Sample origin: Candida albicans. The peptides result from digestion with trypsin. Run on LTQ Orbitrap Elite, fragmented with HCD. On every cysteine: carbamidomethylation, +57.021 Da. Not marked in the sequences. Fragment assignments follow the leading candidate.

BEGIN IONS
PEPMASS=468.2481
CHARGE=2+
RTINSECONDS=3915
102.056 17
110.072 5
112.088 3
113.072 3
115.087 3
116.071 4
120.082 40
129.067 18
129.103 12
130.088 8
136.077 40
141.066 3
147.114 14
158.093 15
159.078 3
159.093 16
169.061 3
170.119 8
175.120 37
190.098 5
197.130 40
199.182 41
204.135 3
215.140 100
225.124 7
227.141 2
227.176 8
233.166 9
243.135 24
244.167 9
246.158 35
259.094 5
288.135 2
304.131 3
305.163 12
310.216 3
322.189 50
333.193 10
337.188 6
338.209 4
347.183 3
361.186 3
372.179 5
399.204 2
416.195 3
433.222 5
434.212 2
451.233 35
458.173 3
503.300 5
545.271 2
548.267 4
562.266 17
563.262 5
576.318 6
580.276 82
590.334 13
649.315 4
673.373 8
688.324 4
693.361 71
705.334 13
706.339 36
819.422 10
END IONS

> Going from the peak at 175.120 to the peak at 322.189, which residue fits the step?
The observed gap, 147.069, agrees with the residue mass of phenylalanine (F), 147.068.

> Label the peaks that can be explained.
102.056 → a1
112.088 → imm R-NH3
120.082 → imm F
158.093 → y1-NH3
175.120 → y1
199.182 → II-CO internal
215.140 → a2
225.124 → b2-H2O
227.176 → II internal
243.135 → b2
259.094 → EE internal
305.163 → y2-NH3
322.189 → y2
338.209 → b3-H2O
347.183 → y5++
372.179 → IEE internal
433.222 → y3-H2O
451.233 → y3
562.266 → y4-H2O
580.276 → y4
693.361 → y5

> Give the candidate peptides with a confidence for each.
* EIIEEFR (confidence 99%)

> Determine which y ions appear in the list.
y1, y2, y3, y4 and y5.

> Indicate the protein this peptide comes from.
Elongation factor 3 (CEF3, P25997), residues 405 to 411.

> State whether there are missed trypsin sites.
The peptide contains none.

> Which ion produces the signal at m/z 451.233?
m/z 451.233 corresponds to y3, i.e. the last 3 residues (EFR), charge 1+.